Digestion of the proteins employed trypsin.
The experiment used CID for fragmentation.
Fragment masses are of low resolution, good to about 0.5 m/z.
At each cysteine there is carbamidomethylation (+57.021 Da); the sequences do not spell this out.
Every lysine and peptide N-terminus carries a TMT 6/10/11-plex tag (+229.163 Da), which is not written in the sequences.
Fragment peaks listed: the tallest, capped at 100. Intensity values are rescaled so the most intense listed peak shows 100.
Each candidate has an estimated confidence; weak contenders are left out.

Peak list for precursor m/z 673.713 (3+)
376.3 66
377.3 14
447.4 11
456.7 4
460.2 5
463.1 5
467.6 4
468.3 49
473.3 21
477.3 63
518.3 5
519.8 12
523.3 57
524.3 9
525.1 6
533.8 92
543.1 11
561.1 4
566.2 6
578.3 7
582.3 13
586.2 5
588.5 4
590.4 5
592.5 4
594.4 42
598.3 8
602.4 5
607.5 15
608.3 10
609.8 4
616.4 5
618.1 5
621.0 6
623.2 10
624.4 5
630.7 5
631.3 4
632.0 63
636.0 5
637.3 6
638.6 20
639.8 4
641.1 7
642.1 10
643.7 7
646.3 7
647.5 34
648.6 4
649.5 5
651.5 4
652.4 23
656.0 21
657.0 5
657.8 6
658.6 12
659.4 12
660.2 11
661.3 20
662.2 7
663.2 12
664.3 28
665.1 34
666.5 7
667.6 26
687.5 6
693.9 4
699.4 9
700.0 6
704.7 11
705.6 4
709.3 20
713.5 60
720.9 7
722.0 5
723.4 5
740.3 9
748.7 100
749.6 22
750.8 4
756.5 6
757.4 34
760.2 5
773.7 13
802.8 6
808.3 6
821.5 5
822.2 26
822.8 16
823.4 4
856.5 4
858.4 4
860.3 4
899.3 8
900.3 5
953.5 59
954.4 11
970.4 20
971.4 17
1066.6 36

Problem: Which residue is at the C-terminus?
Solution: Lysine (K)

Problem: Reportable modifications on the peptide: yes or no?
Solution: Modifications to report: none.

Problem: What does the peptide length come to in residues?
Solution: 13 residues.

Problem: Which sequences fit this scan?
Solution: HLNINNMPVYAFK (prob. 99%)

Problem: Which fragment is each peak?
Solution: 748.7 -> b11++; 533.8 -> b7++; 376.3 -> y1; 632.0 -> b9++; 477.3 -> y6++; 713.5 -> y10++ or b10++; 953.5 -> y6; 523.3 -> y2; 468.3 -> b6++; 594.4 -> y3 or b3; 1066.6 -> b7; 757.4 -> y4; 377.3 -> y1 isotope; 582.3 -> b8++; 954.4 -> y6 isotope; 543.1 -> y7++; 524.3 -> y2 isotope; 821.5 -> b5; 856.5 -> y5